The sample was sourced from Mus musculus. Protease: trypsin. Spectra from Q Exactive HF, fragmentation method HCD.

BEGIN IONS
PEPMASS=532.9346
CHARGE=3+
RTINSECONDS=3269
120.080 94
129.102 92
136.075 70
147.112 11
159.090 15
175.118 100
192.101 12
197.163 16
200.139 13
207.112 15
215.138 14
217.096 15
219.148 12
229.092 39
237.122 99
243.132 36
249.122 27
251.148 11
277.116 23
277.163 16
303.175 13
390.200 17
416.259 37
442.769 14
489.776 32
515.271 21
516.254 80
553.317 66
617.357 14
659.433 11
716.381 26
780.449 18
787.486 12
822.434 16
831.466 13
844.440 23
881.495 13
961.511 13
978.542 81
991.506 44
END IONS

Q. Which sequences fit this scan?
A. TYNNIFQYHQLR
Estimated probability: 99%

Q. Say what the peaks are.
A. 120.080: imm F; 136.075: imm Y; 175.118: y1; 229.092: int(NN); 237.122: a2; 277.163: y4^2+; 416.259: y3; 553.317: y4; 716.381: y5; 844.440: y6; 991.506: y7

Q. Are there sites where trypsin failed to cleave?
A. No missed cleavages.

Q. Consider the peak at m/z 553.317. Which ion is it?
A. That's y4 at m/z 553.317, in other words the last 4 residues (HQLR), charge 1+.

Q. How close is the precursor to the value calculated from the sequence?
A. Calculated m/z: 532.9354; error: -1.6 ppm.

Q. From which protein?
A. DNA helicase MCM8 (Mcm8, Q9CWV1), residues 783 to 794.